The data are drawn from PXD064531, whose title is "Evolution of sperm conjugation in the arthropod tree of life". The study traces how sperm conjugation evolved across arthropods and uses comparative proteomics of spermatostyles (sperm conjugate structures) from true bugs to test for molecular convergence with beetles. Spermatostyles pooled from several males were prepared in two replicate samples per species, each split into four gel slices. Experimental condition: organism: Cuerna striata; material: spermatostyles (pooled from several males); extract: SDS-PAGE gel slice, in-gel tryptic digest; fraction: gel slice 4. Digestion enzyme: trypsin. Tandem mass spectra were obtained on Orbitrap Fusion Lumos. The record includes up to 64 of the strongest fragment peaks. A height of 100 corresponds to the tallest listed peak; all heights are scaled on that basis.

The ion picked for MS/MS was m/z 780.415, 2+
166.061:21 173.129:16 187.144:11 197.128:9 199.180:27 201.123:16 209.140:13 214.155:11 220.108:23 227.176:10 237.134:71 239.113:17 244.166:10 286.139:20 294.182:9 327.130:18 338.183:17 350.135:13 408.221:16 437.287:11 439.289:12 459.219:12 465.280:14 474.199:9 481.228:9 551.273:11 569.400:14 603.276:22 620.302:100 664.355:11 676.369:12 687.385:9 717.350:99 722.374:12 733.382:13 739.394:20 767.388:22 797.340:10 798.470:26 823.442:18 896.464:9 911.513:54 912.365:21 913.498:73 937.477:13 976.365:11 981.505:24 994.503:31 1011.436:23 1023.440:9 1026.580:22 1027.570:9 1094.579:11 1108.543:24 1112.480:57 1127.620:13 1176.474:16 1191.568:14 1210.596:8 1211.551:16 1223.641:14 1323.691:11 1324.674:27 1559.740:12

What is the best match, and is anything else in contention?
VHTQIFTLPDNFK (firm)

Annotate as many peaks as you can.
209.14 [a2], 237.13 [b2], 294.18 [y2], 327.13 [internal PDN], 338.18 [b3], 408.22 [y3], 474.20 [internal PDNF], 603.28 [y5-NH3], 620.30 [y5], 722.37 [y12-NH3++], 733.38 [y6], 981.51 [y8], 1094.58 [y9], 1323.69 [y11]

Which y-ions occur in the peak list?
y2, y3, y5, y6, y8, y9 and y11.

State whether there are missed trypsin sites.
It has none.